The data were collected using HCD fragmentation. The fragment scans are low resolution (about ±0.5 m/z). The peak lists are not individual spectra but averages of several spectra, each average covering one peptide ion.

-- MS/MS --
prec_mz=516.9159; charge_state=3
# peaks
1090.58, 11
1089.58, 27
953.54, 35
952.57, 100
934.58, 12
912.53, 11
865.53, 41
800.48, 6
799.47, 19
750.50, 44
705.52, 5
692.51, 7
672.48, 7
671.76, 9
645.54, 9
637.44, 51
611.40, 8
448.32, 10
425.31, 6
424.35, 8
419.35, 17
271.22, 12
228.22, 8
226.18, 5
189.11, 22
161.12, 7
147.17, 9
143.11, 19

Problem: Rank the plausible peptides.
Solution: MGLGTHSDIMSMIR
Chance of being right: 0.99

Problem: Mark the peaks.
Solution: a2 = 161.12; b2 = 189.11; y2-NH3 = 271.22; y3 = 419.35; y7-H2O²⁺ = 424.35; y5 = 637.44; y6 = 750.50; b8 = 799.47; b8 iso1 = 800.48; y7 = 865.53; b9 = 912.53; y8-H2O = 934.58; y8 = 952.57; y8 iso1 = 953.54; y9 = 1089.58; y9 iso1 = 1090.58

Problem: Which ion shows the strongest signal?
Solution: The peak at m/z 952.57 comes from y8, that is, the last 8 residues (SDIMSMIR), charge 1+.

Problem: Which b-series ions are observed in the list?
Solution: b2, b8 and b9.

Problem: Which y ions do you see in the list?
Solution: y3, y5, y6, y7, y8 and y9.

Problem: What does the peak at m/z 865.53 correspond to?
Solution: The peak at m/z 865.53 comes from y7, that is, the last 7 residues (DIMSMIR), charge 1+.